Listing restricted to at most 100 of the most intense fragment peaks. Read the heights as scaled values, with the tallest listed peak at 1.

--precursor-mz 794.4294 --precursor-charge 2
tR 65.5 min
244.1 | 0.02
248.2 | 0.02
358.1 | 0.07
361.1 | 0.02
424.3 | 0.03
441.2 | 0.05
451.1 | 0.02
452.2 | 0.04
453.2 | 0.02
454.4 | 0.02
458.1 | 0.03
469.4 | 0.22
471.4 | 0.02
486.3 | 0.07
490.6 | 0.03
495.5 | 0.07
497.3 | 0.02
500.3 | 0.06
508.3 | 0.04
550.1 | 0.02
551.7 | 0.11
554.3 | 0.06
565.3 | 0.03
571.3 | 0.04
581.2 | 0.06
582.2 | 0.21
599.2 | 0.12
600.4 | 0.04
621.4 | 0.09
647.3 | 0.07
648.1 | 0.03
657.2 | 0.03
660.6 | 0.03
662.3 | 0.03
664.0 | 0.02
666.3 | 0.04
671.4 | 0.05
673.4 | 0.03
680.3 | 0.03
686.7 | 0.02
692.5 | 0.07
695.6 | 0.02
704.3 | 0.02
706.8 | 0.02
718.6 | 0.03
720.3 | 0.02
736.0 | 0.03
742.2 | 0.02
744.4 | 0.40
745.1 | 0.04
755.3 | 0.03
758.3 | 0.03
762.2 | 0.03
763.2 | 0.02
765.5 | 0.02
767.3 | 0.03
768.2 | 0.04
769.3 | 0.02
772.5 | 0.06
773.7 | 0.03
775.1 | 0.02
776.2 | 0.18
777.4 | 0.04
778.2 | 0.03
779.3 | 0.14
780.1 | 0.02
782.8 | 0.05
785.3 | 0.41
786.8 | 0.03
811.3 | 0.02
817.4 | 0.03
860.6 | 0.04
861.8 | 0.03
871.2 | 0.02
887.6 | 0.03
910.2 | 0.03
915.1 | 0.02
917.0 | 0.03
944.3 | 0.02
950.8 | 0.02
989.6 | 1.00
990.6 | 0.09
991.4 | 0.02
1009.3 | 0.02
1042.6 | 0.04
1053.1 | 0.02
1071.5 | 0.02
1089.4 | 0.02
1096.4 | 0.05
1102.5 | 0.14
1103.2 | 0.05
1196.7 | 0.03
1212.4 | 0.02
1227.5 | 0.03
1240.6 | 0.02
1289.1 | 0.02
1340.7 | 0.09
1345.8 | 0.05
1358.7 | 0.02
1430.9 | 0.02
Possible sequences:
1) QNGWLPISAMNK[+229.1629]	very strong, 99%
Mods: a TMT 6/10/11-plex tag on K12
Calculated mass: 1586.8442 Da
Bond coverage: 6 of 11
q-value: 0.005
Interpreted peaks: 989.6 (y7), 785.3 (precursor-18^2+), 469.4 (b4-17), 582.2 (b5-17), 779.3 (y5), 1102.5 (y8), 599.2 (b5), 551.7 (y8^2+), 621.4 (y3), 990.6 (y7 isotope), 692.5 (y4), 486.3 (b4), 1345.8 (y10), 571.3 (a5), 458.1 (a4), 780.1 (y5 isotope)

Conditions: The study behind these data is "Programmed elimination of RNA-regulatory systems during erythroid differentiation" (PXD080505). The study covers Homo sapiens and Mus musculus. Experimental condition: material: sorted blood reticulocytes; method: TMT multiplexed, SPS-MS3 with FAIMS; fraction: BPRP fraction 11. The proteins had been digested by trypsin. The data were collected using CID fragmentation. Fragment m/z values are accurate only to about 0.5.